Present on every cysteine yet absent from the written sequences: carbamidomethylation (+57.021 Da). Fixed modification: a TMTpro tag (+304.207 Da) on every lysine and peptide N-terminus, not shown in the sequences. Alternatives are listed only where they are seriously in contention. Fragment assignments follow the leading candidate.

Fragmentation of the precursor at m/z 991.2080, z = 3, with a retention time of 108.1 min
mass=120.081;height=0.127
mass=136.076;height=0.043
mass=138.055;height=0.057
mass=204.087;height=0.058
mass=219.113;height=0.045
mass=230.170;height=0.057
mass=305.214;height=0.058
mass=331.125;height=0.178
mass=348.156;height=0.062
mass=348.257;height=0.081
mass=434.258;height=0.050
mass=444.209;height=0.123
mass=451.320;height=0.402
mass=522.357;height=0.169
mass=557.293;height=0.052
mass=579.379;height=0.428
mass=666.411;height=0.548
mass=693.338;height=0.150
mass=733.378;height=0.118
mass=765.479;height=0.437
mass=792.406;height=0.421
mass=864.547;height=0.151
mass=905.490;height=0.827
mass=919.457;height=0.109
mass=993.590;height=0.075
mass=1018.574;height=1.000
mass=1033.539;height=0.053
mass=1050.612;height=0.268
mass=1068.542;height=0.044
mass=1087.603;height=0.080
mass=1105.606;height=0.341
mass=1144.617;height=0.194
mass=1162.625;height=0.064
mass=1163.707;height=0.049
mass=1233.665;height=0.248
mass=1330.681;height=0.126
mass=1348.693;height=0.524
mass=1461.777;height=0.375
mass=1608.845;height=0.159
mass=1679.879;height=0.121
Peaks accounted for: 451.320 y1, 522.357 y2, 579.379 y3, 666.411 y4, 765.479 y5, 864.547 y6, 993.590 y7, 1050.612 y8, 434.258 b1, 693.338 b4, 792.406 b5, 905.490 b6, 1018.574 b7, 1105.606 b8, 1162.625 b9, 1233.665 b10, 1348.693 b11, 1461.777 b12, 1608.845 b13, 1679.879 b14, 1087.603 b8-H2O, 1144.617 b9-H2O, 1330.681 b11-H2O, 219.113 int FA, 331.125 int SGAD, 348.156 int FAE, 120.081 Imm-F, 305.214 intact tag
First choice: ESGDVLLSGADIFAELGEVVSGAK
Probability correct: 99%
Chemical formula: C119[13C]14H217N27[15N]4O44 | Calculated mass: 2970.6047 Da | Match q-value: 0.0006 | Organism: Rattus norvegicus | Order taken from the database: S2-D4, E15-L16

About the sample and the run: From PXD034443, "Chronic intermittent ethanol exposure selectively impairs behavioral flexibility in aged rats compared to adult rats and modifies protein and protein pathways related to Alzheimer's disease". The sample derives from Rattus norvegicus. The sample: material: hippocampus; time: young adult (8 weeks old at start); tmt mix: ethanol gavage and water gavage rats; fraction: 4. Protease: trypsin. The instrument used was Q Exactive HF.